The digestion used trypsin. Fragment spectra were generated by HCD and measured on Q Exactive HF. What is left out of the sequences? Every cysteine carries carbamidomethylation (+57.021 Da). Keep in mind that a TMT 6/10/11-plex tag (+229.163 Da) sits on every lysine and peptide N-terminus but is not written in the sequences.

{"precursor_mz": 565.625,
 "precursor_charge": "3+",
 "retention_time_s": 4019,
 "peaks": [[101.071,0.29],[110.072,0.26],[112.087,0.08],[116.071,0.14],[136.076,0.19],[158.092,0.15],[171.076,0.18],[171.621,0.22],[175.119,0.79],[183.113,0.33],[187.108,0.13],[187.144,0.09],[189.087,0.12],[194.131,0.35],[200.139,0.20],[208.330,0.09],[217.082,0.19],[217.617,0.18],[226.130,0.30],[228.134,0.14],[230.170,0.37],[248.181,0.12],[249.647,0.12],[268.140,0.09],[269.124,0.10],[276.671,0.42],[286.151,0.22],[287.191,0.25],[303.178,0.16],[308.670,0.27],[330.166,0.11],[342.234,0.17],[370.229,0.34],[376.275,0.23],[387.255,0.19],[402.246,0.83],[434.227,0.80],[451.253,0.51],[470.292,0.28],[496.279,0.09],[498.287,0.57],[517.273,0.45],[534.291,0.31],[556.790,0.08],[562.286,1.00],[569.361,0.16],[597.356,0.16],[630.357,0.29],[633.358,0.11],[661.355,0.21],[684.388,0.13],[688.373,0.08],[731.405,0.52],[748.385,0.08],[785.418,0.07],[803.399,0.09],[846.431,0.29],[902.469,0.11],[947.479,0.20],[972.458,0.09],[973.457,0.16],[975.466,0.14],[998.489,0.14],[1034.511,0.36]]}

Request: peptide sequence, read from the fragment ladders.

Precursor neutral mass is 1693.853 Da (m/z 565.625, charge state 3+).

y series | from C-terminus | start H2O + H+ (19.018):
y1 175.119: +156.101 = R
y2 303.178: +128.059 = Q
y3 402.246: +99.068 = V
y4 517.273: +115.027 = D
y5 630.357: +113.084 = L/I
y6 731.405: +101.048 = T
y7 846.431: +115.026 = D
y8 947.479: +101.048 = T
y9 1034.511: +87.032 = S
Last y ion to MH+: 660.35 = an unread stretch

With a proton (1.007) as the starting point, the b ladder from the N-terminus reads:
b1 287.191: +286.184 = G with the terminal +229.16
b2 434.227: +147.036 = M(+15.99)
b3 562.286: +128.059 = Q
b4 661.355: +99.069 = V
b5 748.385: +87.030 = S

The matching peptide is GM[Oxidation]QVSTDTLDVQR; 1693.851 Da is its calculated mass. Caveat: nothing in these steps tells L from I.

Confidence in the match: firm, 99%
Assigned peaks: {"175.119": "y(1)", "303.178": "y(2)", "402.246": "y(3)", "517.273": "y(4)", "630.357": "y(5)", "731.405": "y(6)", "846.431": "y(7)", "947.479": "y(8)", "1034.511": "y(9)", "287.191": "b(1)", "434.227": "b(2)", "562.286": "b(3)", "661.355": "b(4)", "748.385": "b(5)", "158.092": "y(1)-NH3", "286.151": "y(2)-NH3", "370.229": "b(2)-CH4SO", "498.287": "b(3)-CH4SO", "597.356": "b(4)-CH4SO", "684.388": "b(5)-CH4SO", "534.291": "a(3)", "633.358": "a(4)", "171.076": "int(ST-H2O)", "187.108": "int(VS)", "189.087": "int(ST)", "200.139": "int(QV-CO)", "217.082": "int(TD)", "228.134": "int(QV)", "330.166": "int(DTL)", "101.071": "Q immonium", "112.087": "R-NH3 immonium", "230.170": "whole tag"}